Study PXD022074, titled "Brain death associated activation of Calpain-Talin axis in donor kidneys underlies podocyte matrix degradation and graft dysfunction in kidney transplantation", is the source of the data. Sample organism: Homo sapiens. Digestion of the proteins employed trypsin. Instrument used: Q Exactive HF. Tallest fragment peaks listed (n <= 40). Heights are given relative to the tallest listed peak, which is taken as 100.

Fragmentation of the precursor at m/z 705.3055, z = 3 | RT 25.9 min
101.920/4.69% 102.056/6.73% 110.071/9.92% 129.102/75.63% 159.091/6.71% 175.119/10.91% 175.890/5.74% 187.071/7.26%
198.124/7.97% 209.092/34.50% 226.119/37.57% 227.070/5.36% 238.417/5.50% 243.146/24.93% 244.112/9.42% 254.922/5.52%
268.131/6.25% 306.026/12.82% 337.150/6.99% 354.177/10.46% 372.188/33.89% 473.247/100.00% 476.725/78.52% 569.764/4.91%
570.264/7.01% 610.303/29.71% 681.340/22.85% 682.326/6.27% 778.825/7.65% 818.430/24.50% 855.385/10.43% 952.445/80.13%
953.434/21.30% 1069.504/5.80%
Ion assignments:
175.119: y(1)
473.247: y(4)
610.303: y(5)
681.340: y(6)
855.385: y(7)
952.445: y(8)
476.725: y(8)^2+
778.825: y(14)^2+
243.146: b(2)
372.188: b(3)
226.119: b(2)-NH3
354.177: b(3)-H2O
187.071: int. GE
102.056: E immonium
110.071: H immonium
159.091: W immonium
Leading candidate: NKEWSSEDGEPC(+71.04)AHPNSR (prob. 0.90)
Molecular formula: C86H128N28O33S
Calculated mass: 2112.8919 Da
Precursor error: +1.3 ppm
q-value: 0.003
Residues the ladder does not order: N1-K2, S5-E10, P15-S17